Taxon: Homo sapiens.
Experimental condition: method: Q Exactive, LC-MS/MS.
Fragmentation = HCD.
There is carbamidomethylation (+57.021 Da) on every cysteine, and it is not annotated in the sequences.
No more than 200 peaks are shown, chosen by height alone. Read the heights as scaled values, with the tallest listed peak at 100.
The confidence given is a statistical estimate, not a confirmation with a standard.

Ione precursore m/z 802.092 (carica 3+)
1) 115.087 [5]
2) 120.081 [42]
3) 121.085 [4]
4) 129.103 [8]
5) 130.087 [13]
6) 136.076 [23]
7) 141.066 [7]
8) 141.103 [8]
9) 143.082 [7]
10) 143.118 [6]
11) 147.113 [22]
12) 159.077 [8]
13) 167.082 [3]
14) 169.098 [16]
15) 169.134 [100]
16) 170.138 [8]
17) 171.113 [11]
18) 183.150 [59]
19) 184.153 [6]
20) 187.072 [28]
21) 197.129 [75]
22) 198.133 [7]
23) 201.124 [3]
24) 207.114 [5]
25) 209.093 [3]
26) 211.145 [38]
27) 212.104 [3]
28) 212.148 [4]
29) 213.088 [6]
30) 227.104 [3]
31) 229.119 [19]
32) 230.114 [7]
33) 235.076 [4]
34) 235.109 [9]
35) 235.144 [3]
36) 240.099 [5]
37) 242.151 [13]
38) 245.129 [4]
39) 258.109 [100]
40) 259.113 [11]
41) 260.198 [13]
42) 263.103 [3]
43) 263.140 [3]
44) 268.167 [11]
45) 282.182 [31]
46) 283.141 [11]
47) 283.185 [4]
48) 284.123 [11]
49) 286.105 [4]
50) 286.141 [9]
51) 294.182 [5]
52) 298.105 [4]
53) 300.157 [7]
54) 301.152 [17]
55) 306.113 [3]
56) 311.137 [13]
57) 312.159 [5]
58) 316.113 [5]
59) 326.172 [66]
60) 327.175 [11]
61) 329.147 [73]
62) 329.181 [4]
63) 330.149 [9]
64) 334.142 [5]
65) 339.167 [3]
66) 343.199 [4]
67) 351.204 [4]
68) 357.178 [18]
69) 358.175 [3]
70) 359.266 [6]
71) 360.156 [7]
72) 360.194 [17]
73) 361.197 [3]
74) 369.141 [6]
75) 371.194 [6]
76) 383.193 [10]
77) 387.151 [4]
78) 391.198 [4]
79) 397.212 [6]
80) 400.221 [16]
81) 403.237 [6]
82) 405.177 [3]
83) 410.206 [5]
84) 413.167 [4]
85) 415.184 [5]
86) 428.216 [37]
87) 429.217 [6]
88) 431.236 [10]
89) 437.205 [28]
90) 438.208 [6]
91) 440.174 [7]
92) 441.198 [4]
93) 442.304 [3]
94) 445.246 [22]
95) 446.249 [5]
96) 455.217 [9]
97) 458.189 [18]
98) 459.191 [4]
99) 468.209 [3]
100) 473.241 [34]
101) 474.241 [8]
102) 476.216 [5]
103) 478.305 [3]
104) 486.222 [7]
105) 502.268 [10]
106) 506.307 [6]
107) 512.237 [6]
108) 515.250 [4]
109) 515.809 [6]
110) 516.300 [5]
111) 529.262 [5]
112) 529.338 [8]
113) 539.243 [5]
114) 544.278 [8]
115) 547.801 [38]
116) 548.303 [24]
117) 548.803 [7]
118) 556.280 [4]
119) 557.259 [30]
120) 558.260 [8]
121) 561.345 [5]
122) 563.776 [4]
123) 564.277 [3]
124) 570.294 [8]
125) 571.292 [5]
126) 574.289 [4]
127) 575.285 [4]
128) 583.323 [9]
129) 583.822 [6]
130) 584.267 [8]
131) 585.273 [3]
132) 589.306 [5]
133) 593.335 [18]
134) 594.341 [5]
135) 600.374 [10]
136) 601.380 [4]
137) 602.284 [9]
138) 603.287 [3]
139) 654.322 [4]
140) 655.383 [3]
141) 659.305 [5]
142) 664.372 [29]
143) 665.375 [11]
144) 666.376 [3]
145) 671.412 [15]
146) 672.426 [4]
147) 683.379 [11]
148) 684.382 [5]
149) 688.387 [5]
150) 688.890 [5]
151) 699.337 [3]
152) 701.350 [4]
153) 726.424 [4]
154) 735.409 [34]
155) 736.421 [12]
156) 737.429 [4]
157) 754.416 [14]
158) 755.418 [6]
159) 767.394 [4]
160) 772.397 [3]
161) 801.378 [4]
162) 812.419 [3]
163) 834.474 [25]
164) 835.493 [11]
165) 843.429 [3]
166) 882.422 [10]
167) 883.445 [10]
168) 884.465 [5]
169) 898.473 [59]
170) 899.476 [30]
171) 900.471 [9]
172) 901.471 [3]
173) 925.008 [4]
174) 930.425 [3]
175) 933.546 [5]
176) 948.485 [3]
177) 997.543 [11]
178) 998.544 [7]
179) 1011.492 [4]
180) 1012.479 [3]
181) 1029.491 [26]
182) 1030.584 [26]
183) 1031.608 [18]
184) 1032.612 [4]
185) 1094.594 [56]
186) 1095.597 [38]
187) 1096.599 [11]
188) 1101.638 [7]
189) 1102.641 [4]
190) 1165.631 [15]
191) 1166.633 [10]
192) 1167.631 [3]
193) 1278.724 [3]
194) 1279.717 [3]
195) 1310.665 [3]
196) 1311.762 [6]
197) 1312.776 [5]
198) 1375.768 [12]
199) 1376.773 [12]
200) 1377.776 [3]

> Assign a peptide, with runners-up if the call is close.
#1 ADAAVEPIDFPIAPVYAASM(+15.99)VLK (0.99)

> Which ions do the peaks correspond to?
115.087 = int AA-CO | 120.081 = immonium F | 121.085 = immonium F isotope | 129.103 = y1-H2O | 130.087 = y1-NH3 | 136.076 = immonium Y | 141.103 = int AP-CO | 143.082 = int AA | 143.118 = int AV-CO | 147.113 = y1 | 159.077 = a2 | 169.098 = int AP | 169.134 = int PV-CO | 170.138 = int PV-CO isotope | 171.113 = int AV | 183.150 = int PI-CO | 184.153 = int PI-CO isotope | 187.072 = b2 | 197.129 = int PV | 198.133 = int PV isotope | 201.124 = int VE-CO | 207.114 = int YA-CO | 209.093 = int EP-H2O | 211.145 = int PI | 212.148 = int PI isotope | 227.104 = int EP | 229.119 = int VE | 230.114 = a3 | 235.076 = int SM(+15.99) | 235.109 = int YA | 235.144 = int VY-CO | 240.099 = b3-H2O | 242.151 = int AAV | 245.129 = int FP | 258.109 = b3 | 259.113 = b3 isotope | 260.198 = y2 | 263.103 = int DF | 263.140 = int VY | 268.167 = int APV | 282.182 = int PIA | 283.185 = int PIA isotope | 300.157 = int AVE | 301.152 = a4 | 306.113 = int ASM(+15.99) | 311.137 = b4-H2O | 326.172 = int VEP | 327.175 = int VEP isotope | 329.147 = b4 | 330.149 = b4 isotope | 334.142 = int SM(+15.99)V | 357.178 = int DAAV | 359.266 = y3 | 360.156 = int DFP | 360.194 = int PVY | 361.197 = int PVY isotope | 371.194 = int AAVE | 397.212 = int AVEP | 400.221 = a5 | 410.206 = b5-H2O | 428.216 = b5 | 429.217 = b5 isotope | 442.304 = y4-CH4SO | 455.217 = int EPID | 473.241 = int PIDF | 474.241 = int PIDF isotope | 478.305 = int PIAPV | 502.268 = int PVYAA | 506.307 = y4 | 529.262 = a6 | 529.338 = y5-CH4SO | 539.243 = b6-H2O | 547.801 = y10++ | 548.303 = y10++ isotope | 548.803 = y10++ 2nd isotope | 557.259 = b6 | 558.260 = b6 isotope | 570.294 = int PIDFP | 571.292 = int PIDFP isotope | 583.323 = y11++ | 583.822 = y11++ isotope | 593.335 = y5 | 594.341 = y5 isotope | 600.374 = y6-CH4SO | 601.380 = y6-CH4SO isotope | 664.372 = y6 | 665.375 = y6 isotope | 666.376 = y6 2nd isotope | 671.412 = y7-CH4SO | 683.379 = int PIDFPI | 684.382 = int PIDFPI isotope | 688.387 = y13++ | 688.890 = y13++ isotope | 735.409 = y7 | 767.394 = b8 | 834.474 = y8-CH4SO | 882.422 = b9 | 898.473 = y8 | 899.476 = y8 isotope | 933.546 = y9-CH4SO | 997.543 = y9 | 998.544 = y9 isotope | 1029.491 = b10 | 1094.594 = y10 | 1095.597 = y10 isotope | 1096.599 = y10 2nd isotope | 1101.638 = y11-CH4SO | 1102.641 = y11-CH4SO isotope | 1165.631 = y11 | 1166.633 = y11 isotope | 1167.631 = y11 2nd isotope | 1278.724 = y12 | 1279.717 = y12 isotope | 1310.665 = b13 | 1375.768 = y13 | 1376.773 = y13 isotope | 1377.776 = y13 2nd isotope

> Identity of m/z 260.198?
The ion y2 gives the peak at m/z 260.198; it corresponds to the last 2 residues (LK), charge 1+.

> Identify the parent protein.
Acetyl-CoA acetyltransferase, mitochondrial (ACAT1, P24752), residues 316 to 338.

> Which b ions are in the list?
b2, b3, b4, b5, b6, b8, b9, b10 and b13.

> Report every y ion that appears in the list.
y1, y2, y3, y4, y5, y6, y7, y8, y9, y10, y11, y12 and y13.